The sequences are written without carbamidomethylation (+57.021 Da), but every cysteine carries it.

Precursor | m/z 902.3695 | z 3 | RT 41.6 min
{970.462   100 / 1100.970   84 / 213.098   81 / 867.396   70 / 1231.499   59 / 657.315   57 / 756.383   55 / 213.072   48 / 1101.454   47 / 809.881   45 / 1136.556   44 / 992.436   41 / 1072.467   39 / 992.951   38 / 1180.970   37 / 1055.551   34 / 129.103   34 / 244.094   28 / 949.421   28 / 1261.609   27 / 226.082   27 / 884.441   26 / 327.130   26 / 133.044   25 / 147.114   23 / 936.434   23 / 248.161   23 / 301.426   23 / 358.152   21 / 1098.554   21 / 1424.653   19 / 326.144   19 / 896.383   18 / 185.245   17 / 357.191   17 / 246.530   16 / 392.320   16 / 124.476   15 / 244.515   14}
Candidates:
1. ENTCGCSYN[+0.9840]GHYYKPGEEFYTK [98%]
Precursor mass error: +0.8 ppm | Share of listed intensity explained: 55% | Bond coverage: 13 of 21 | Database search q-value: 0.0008 | Protein: Zonadhesin, like isoform X1 (zanl, A0AC58FX22) | Precursor neutral mass: 2704.087 Da
Explained peaks:
147.114 y1
248.161 y2
970.462 y8
1098.554 y9
1261.609 y10
1424.653 y11
809.881 y13^2+
867.396 y14^2+
992.436 y16^2+
1072.467 y17^2+
1100.970 y18^2+
1180.970 y19^2+
1231.499 y20^2+
244.094 b2
129.103 y1-H2O
226.082 b2-H2O
327.130 b3-H2O
896.383 prec-H2O^3+
358.152 internal GHY
133.044 Imm-C(cam)

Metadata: This one is from Danio rerio. enzyme=trypsin. Spectra were recorded on Q Exactive HF using HCD fragmentation.